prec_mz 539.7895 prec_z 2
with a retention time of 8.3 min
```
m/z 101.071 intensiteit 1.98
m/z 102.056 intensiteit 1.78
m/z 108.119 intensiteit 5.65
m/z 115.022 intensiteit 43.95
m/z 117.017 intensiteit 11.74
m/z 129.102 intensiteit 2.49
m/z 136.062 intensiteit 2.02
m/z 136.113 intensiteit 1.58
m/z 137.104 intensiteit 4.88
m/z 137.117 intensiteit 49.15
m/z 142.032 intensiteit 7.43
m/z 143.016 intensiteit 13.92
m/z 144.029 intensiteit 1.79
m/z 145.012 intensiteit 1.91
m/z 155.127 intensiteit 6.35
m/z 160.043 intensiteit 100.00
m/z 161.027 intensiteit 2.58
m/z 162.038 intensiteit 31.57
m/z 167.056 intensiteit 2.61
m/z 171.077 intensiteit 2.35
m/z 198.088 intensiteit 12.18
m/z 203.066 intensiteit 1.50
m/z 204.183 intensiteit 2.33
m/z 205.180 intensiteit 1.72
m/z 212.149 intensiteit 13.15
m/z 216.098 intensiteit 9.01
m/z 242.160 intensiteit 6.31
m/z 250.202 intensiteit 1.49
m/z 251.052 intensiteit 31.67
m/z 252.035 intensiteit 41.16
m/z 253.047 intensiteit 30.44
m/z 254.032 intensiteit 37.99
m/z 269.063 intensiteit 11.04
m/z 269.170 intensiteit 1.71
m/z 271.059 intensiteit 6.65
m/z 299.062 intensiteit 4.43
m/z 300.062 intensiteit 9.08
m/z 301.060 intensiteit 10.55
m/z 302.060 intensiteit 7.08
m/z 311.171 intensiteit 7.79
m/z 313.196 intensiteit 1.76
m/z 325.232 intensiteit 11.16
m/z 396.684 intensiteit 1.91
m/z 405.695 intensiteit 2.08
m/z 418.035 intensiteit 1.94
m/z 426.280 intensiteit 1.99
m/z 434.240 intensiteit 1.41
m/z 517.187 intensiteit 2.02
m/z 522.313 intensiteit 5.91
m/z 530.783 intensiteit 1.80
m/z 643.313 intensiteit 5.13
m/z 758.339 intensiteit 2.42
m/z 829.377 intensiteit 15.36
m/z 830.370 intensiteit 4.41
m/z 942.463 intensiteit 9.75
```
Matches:
#1 K(+8)LADSDQASK(+8) (highly likely)
PTMs: a heavy SILAC label on K1 and a heavy SILAC label on K10
Monoisotopic mass: 1077.5637 Da
Precursor error: +0.7 ppm
Share of listed intensity explained: 17%
Bonds covered: 7 of 9
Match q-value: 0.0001
From protein: Nuclear mitotic apparatus protein 1 (NUMA1, Q14980)
Order not fixed by the main ion series: S5-Q7
Labelled peaks: 101.071 immonium Q; 137.117 y(1)-H2O; 155.127 y(1); 242.160 y(2); 250.202 b(2); 313.196 y(3); 530.783 parent-H2O++; 643.313 y(6); 758.339 y(7); 829.377 y(8); 942.463 y(9)

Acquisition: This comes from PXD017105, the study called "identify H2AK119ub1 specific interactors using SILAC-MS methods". The analysed material came from Homo sapiens. The sample: strain: HEK293T; material: nuclear extract pull-down; extract: mononucleosome pull-down, in-gel digest; bait: H2AK119ub1 mononucleosome and unmodified H2A mononucleosome mixed. Proteins were subjected to digestion with trypsin. Spectra were recorded on Q Exactive using HCD fragmentation.